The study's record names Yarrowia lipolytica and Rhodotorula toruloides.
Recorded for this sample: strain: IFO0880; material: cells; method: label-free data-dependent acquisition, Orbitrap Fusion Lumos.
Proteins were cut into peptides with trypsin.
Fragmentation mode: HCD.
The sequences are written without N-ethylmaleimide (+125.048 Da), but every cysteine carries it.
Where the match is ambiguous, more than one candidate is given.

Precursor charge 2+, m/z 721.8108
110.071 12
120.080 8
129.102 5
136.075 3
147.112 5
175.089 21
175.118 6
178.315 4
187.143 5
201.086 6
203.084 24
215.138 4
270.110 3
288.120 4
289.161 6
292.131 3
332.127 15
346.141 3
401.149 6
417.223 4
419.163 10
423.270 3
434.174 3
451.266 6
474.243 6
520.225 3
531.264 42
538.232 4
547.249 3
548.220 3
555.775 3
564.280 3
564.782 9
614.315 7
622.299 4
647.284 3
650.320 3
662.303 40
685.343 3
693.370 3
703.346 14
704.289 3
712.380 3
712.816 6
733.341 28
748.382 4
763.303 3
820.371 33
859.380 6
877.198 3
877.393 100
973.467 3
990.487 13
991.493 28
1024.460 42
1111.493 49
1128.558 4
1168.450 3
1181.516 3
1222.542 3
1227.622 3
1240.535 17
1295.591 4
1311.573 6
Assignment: MAESFGSAMGGGAGGR
Chance of being right: 0.99
PTMs: none; Formula: C57H91N19O21S2; Calculated mass: 1441.6078 Da; Intensity explained: 72%; Source protein: BY PROTMAP: gi|472581914|gb|EMS19622.1| tetratricopeptide repeat containing protein [Rhodosporidium toruloides NP11] gi|647394959|emb|CDR36195.1| RHTO0S01e16336g1_1 [Rhodosporidium toruloides] (FGENESH: predicted gene_1.747, A0A0K3CCJ5); Residues: 316-331; Protein's organism: Rhodotorula toruloides; Neutral mass: 1441.607 Da; Stretches of unproven order: G12-A13
Labelled peaks: 120.080 = immonium F; 175.089 = a2; 175.118 = y1; 201.086 = int. AE; 203.084 = b2; 270.110 = int. AES-H2O; 288.120 = int. AES; 289.161 = y3; 292.131 = int. SFG; 332.127 = b3; 401.149 = b4-H2O; 417.223 = y5; 419.163 = b4; 474.243 = y6; 531.264 = y7; 547.249 = y13-H2O(2+); 548.220 = b5-H2O; 647.284 = y15-H2O(2+); 662.303 = y8; 733.341 = y9; 763.303 = b8-H2O; 820.371 = y10; 859.380 = y11-H2O; 877.393 = y11; 1024.460 = y12; 1111.493 = y13; 1240.535 = y14; 1311.573 = y15